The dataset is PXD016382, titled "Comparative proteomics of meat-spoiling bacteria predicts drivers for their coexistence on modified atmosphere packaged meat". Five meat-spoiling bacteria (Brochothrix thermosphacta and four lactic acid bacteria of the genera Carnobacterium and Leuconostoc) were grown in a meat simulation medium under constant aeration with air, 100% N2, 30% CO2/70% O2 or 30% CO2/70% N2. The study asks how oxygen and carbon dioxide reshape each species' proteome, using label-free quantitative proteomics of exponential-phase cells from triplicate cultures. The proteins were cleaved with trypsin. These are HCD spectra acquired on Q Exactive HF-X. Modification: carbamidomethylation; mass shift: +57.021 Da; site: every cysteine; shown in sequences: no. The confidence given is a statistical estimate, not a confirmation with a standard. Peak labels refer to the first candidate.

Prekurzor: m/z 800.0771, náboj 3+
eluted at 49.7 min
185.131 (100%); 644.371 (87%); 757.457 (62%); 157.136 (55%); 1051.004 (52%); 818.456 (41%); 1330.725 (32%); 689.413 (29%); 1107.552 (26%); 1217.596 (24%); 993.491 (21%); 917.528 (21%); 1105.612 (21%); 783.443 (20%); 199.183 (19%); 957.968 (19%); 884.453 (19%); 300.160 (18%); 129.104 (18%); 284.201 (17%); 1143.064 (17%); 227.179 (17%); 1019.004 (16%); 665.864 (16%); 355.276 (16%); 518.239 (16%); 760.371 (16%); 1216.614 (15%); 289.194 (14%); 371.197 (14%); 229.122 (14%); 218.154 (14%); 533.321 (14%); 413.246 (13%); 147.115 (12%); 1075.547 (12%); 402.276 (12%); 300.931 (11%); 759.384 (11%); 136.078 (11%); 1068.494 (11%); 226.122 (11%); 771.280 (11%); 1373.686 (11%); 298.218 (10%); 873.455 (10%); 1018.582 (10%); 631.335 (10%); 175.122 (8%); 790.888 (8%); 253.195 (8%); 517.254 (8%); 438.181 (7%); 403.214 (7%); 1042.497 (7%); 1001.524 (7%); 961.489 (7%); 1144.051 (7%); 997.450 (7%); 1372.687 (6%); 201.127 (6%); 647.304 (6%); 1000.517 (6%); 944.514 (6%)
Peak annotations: y1 at 147.115 | y2 at 218.154 | y3 at 289.194 | y4 at 402.276 | y5 at 533.321 | y7 at 689.413 | y8 at 818.456 | y9 at 917.528 | y10 at 1018.582 | y11 at 1105.612 | y13 at 1330.725 | y13^2 at 665.864 | y18^2 at 884.453 | y19^2 at 957.968 | y20^2 at 993.491 | y21^2 at 1051.004 | y22^2 at 1107.552 | y23^2 at 1143.064 | b2 at 185.131 | b3 at 298.218 | b4 at 413.246 | b10 at 997.450 | b11 at 1068.494 | b13^2 at 647.304 | b16^2 at 790.888 | y1-H2O at 129.104 | y2-NH3 at 201.127 | y20-CH4SO^2 at 961.489 | y21-CH4SO^2 at 1019.004 | y21-NH3^2 at 1042.497 | y22-CH4SO^2 at 1075.547 | a2 at 157.136 | int(PQ) at 226.122 | int(ID) at 229.122 | int(AID) at 300.160 | int(AIDA) at 371.197
Call: IAIDAM(ox)GGDHAPQSTVEGVMLAAK - 99%
Modified residues: oxidation on M6; Matched intensity: 61%; Bond coverage: 18 of 23; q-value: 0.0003; Precursor neutral mass: 2397.209 Da